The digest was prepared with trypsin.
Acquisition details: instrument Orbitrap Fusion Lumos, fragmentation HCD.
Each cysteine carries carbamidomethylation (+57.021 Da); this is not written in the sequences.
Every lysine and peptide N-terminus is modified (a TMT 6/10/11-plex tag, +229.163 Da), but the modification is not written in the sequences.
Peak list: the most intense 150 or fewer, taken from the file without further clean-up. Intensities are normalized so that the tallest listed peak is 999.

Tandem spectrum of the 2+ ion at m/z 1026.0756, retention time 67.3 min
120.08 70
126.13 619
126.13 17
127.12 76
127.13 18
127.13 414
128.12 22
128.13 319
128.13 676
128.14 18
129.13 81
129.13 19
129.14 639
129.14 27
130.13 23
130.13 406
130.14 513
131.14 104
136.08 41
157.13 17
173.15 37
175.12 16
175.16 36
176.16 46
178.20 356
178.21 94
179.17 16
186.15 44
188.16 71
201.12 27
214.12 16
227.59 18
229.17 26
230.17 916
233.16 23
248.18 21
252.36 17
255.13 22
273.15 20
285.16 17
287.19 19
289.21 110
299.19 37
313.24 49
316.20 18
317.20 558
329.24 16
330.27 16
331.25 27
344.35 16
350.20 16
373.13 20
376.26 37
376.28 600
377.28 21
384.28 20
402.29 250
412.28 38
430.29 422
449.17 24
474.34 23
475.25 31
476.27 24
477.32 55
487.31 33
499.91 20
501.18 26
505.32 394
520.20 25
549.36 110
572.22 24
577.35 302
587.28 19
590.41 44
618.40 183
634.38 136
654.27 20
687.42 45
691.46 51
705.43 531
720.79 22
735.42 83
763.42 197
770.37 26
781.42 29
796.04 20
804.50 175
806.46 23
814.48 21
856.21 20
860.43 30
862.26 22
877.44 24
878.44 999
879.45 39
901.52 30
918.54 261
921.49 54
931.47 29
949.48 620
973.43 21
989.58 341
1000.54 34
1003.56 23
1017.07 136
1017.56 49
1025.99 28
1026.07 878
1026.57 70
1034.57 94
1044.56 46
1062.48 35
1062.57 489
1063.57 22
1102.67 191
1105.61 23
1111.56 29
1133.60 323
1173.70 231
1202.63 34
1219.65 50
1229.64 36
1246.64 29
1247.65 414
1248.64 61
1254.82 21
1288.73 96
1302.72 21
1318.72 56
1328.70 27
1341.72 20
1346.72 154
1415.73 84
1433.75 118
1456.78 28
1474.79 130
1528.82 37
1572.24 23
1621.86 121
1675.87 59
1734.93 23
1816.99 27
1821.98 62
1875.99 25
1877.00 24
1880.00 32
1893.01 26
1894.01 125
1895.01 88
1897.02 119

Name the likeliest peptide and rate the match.
  SIFGEDALANVSIEK [very high, 99%]

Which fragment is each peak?
878.44 b6; 230.17 cleaved tag; 1026.07 p²⁺; 128.13 tag reporter; 129.14 tag reporter; 949.48 b7; 126.13 tag reporter; 376.28 y1; 317.20 b1; 705.43 y4; 130.14 tag reporter; 1062.57 b8; 430.29 b2; 127.13 tag reporter; 1247.65 b10; 130.13 tag reporter; 505.32 y2; 989.58 y7; 1133.60 b9; 128.13 tag reporter; 577.35 b3; 918.54 y6; 402.29 a2; 1173.70 y9; 763.42 b5; 1102.67 y8; 618.40 y3; 804.50 y5; 1346.72 b11; 634.38 b4; 1017.07 p-H2O²⁺; 1474.79 y12; 1621.86 y13; 1433.75 b12; 289.21 a1; 549.36 a3; 131.14 tag reporter; 1288.73 y10; 1034.57 a8; 1415.73 b12-H2O; 735.42 a5; 129.13 tag reporter; 127.12 tag reporter; 1026.57 p²⁺ M+1; 120.08 immonium F; 1675.87 b14; 1318.72 a11; 921.49 a7; 1219.65 a10; 1017.56 p-H2O²⁺ M+1; 1044.56 b8-H2O; 687.42 y4-H2O; 879.45 b6 M+1; 412.28 b2-H2O; 1528.82 b13-H2O; 1229.64 b10-H2O; 487.31 y2-H2O; 860.43 b6-H2O; 901.52 y6-NH3; 931.47 b7-H2O; 1456.78 y12-H2O; 1328.70 b11-H2O; 201.12 internal-SI; 129.14 tag reporter; 449.17 internal-FGED; 1105.61 a9; 1734.93 y14; 130.13 tag reporter; 128.12 tag reporter; 1063.57 b8 M+1; 377.28 y1 M+1; 373.13 internal-GEDA; 129.13 tag reporter; 127.13 tag reporter; 128.14 tag reporter; 285.16 internal-ANV; 126.13 tag reporter; 214.12 internal-NV